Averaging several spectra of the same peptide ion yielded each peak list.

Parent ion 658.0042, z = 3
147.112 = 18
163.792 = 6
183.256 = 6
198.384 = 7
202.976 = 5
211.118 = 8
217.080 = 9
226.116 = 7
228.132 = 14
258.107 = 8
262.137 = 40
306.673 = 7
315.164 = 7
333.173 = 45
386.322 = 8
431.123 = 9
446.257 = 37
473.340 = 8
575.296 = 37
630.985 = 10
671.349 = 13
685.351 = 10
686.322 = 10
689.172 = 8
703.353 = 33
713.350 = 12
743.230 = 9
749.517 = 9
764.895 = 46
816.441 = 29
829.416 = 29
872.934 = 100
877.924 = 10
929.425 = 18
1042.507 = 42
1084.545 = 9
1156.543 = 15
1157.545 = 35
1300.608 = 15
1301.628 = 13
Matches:
* GGLSEARPATSEIQEIADK, probability 0.99
Mods: none
Molecular formula: C82H138N24O32
Intensity explained: 68%
Cleavages seen: 11 of 18
Protein: Stefin-2 (Stfa2, P35174)
Location: 10-28
What each peak is: y1+ = 147.112 | int. SE = 217.080 | b3+ = 228.132 | int. QE = 258.107 | y2+ = 262.137 | b4+ = 315.164 | y3+ = 333.173 | y4+ = 446.257 | y5+ = 575.296 | b7+ = 671.349 | y6-H2O+ = 685.351 | y6-NH3+ = 686.322 | y6+ = 703.353 | y14++ = 764.895 | y7+ = 816.441 | y15++ = 829.416 | y16++ = 872.934 | b12+ = 1156.543 | y12+ = 1301.628

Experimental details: The sample was prepared from Mus musculus. How were the ions fragmented? By HCD.